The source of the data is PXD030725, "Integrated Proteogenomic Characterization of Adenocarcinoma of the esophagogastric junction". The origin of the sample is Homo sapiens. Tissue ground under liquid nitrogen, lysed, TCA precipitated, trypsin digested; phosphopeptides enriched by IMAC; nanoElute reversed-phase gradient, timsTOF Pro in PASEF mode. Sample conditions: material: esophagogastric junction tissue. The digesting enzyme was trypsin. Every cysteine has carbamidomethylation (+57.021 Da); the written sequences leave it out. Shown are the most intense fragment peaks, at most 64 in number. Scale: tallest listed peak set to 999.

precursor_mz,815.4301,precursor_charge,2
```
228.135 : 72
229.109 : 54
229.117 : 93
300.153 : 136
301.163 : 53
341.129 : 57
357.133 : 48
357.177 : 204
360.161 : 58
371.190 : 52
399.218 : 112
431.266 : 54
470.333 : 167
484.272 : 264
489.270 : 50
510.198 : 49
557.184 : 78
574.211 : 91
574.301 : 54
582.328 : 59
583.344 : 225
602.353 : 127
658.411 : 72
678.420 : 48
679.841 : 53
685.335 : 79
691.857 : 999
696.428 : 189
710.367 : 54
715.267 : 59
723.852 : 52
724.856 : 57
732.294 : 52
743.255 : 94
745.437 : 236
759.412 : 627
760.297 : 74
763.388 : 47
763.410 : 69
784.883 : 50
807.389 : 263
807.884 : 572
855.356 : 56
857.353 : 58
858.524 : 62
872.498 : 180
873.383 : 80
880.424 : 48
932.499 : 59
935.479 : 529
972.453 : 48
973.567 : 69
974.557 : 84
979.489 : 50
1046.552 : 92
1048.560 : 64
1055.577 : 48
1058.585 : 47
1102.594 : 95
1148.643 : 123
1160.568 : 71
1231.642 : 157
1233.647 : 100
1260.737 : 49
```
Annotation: 229.117 (b2), 300.153 (b3), 399.218 (b4), 470.333 (y4), 658.411 (y6), 745.437 (y7), 858.524 (y8), 972.453 (b9), 973.567 (y9), 1102.594 (y10), 1231.642 (y11)
Proposed peptides:
1. DIAVEEDLSSTPLLK, probability 99%
Modified residues: none; Elemental formula: C71H120N16O27; Precursor mass error: -3.2 ppm; Share of listed intensity explained: 15%; Backbone bonds with an ion: 9 of 14; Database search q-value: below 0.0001; Protein's organism: Homo sapiens; Observed mass: 1628.846 Da